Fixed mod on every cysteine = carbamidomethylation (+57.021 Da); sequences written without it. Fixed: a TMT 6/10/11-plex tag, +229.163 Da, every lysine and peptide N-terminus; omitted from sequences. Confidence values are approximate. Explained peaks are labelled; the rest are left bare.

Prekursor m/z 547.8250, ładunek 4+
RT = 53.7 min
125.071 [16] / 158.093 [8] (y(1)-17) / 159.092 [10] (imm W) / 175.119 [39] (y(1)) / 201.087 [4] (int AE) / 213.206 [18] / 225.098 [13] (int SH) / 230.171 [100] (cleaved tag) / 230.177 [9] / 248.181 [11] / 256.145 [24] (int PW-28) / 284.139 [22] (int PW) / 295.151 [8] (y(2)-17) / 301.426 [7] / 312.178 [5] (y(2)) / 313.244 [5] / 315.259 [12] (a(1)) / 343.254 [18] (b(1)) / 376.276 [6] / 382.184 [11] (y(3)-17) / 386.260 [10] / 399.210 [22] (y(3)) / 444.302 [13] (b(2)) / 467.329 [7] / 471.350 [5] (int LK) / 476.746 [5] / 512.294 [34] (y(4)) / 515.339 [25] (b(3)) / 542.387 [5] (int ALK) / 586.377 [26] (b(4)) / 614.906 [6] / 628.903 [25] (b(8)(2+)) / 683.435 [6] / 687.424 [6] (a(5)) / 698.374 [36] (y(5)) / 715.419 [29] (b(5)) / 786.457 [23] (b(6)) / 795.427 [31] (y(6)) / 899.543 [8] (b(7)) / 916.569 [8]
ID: ITAAEALKHPWISHR, 99%
Mods: only the fixed ones | Chemical formula: C95[13C]8H164N26[15N]2O24 | Error: +1.2 ppm | Matched intensity: 83% | Species: Mus musculus | Measured neutral mass: 2187.271 Da | Residues the ladder does not order: none

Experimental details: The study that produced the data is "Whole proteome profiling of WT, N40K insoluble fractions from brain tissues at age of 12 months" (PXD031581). This sample is of Mus musculus origin. The sample: run type: fraction series; material: hippocampus; time: 12 months of age; extract: RIPA-insoluble fraction (8 M urea, 2% SDS); tmt mix: wild type and N40K transgenic; fraction: 34. Cleavage enzyme: trypsin. The measurements used Q Exactive HF as the mass spectrometer and HCD for fragmentation.